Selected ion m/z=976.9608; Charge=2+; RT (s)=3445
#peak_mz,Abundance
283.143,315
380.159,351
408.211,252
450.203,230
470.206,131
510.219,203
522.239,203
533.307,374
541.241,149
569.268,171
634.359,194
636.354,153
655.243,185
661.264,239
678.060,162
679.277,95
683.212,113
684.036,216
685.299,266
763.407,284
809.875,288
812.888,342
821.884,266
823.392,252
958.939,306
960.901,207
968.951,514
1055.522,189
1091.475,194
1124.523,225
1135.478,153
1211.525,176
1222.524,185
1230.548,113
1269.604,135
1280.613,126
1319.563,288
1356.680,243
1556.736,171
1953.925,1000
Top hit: YFSAGASTNYQETWVTK
P(correct): 90%
Modified residues: none
Calculated monoisotopic mass: 1951.8952 Da
Error: +6.1 ppm
Bond coverage: 5 of 16
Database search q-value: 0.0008
Order taken from the database: Y1-F2, S3-S7, T8-Q11, W14-K17
Fragment assignments:
* 533.307 = y4
* 380.159 = b3-H2O
* 812.888 = y15-H2O++
* 283.143 = a2
* 1319.563 = b12
* 763.407 = y6
* 821.884 = y15++
* 634.359 = y5
* 1269.604 = y10

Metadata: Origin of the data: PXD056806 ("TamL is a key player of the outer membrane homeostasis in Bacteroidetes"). Derived from Flavobacterium johnsoniae. The sample: medium: CYE medium. Cleavage enzyme: trypsin. Which instrument? timsTOF Pro.